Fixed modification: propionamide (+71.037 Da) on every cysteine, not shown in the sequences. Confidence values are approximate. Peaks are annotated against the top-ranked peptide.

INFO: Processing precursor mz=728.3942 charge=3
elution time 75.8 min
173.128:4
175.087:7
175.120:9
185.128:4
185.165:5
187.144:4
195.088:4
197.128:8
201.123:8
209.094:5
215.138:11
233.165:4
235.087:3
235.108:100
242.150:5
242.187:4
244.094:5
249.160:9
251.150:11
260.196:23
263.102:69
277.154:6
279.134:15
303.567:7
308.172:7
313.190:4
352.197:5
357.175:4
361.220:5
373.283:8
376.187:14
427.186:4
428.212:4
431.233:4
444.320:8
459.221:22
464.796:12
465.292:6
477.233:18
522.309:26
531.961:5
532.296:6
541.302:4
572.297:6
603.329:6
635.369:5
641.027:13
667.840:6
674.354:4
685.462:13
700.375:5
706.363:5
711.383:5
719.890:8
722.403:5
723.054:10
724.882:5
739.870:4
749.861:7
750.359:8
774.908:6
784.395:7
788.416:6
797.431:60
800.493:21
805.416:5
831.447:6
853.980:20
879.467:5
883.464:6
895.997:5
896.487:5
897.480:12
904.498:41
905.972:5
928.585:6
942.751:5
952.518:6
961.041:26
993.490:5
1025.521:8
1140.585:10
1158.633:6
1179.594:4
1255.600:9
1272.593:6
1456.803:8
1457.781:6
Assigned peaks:
internal AL 185.128
y3++ 187.144
internal HG 195.088
internal LT-H2O 197.128
internal LT 215.138
a2 235.108
internal LQ 242.150
y2-H2O 242.187
internal QD 244.094
internal LH 251.150
y2 260.196
b2 263.102
internal LHG 308.172
internal LQA 313.190
internal TLH 352.197
internal LQD 357.175
y3 373.283
b3 376.187
internal DLQA 428.212
y4 444.320
b4-H2O 459.221
y8++ 464.796
b4 477.233
y9++ 522.309
b5-H2O 572.297
y17+++ 641.027
y6 685.462
y13-H2O++ 719.890
parent-H2O+++ 722.403
b13++ 749.861
b13++ iso1 750.359
b7 784.395
y14-H2O++ 788.416
y14++ 797.431
y7 800.493
y15++ 853.980
b8-H2O 879.467
y16-NH3++ 895.997
b8 897.480
y16++ 904.498
y8 928.585
y17-NH3++ 952.518
y17++ 961.041
b9 1025.521
b10 1140.585
y10 1158.633
b11 1255.600
y13 1456.803
Assignment: DFLTLHGLQDDKDLQALLK
Reliability: 0.99
Monoisotopic mass: 2182.1634 Da | Error: -1.2 ppm | Share of listed intensity explained: 75% | Cleavages seen: 15 of 18 | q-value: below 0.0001 | Organism: Bos taurus | Precursor neutral mass: 2182.161 Da | Order taken from the database: D1-F2, L14-Q15, L18-K19

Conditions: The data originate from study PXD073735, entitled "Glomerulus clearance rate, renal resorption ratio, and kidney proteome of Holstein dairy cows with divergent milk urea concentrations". The sample was taken from Bos taurus. Experimental condition: strain: German Holstein; material: kidney cortex and medulla; medium: total mixed ration, 15% crude protein. Peptides were generated by digestion with trypsin. Tandem mass spectra were obtained on Q Exactive HF.